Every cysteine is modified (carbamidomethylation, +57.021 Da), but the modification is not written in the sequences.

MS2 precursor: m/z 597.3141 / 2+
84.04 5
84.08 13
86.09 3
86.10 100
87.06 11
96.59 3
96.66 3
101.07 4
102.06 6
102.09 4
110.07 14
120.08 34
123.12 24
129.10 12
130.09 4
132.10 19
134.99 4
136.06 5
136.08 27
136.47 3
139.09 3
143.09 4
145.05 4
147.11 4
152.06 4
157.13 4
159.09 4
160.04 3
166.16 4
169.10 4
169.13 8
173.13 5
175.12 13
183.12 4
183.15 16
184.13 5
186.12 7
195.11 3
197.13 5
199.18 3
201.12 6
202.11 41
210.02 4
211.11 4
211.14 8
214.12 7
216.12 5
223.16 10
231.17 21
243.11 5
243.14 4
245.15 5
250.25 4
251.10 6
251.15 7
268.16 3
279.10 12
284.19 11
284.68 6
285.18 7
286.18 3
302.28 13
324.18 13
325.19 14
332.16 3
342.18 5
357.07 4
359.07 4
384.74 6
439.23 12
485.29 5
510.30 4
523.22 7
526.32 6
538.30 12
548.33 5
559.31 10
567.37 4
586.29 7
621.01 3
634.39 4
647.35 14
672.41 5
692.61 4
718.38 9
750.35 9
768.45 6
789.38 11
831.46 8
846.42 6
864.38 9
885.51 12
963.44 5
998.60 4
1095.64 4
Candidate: YDFPVQNVVL (prob. 85%)
Mods: none
Chemical formula: C57H84N12O16
Calculated mass: 1192.6128 Da
Explained intensity: 38%
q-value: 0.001
Source protein: Oxidoreductase FAD/NAD(P)-binding domain-containing protein (Esi_0308_0003, D7FWK8)
Measured neutral mass: 1192.614 Da
Termini: one end was not made by the enzyme
What each peak is:
- 84.04: imm. Q-NH3
- 86.10: imm. L/I
- 87.06: imm. N
- 101.07: imm. Q
- 120.08: imm. F
- 132.10: y1
- 136.08: imm. Y
- 231.17: y2
- 251.10: a2
- 279.10: b2
- 325.19: int(PVQ)
- 342.18: int(VQN)
- 439.23: int(PVQN)
- 523.22: b4
- 538.30: int(PVQNV)
- 750.35: b6
- 768.45: y7
- 864.38: b7
- 963.44: b8

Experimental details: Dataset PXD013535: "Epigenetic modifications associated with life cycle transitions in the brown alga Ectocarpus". Sample source (organism): Ectocarpus siliculosus. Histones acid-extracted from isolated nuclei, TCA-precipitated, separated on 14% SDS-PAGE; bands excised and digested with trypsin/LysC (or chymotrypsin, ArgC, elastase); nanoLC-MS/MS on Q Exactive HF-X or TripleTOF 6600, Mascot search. Recorded for this sample: strain: Ec32; material: histones from isolated nuclei; extract: acid-extracted histones, SDS-PAGE gel band, protease digest. For digestion, trypsin was used. Tandem mass spectra were obtained on Q Exactive HF-X by means of HCD fragmentation.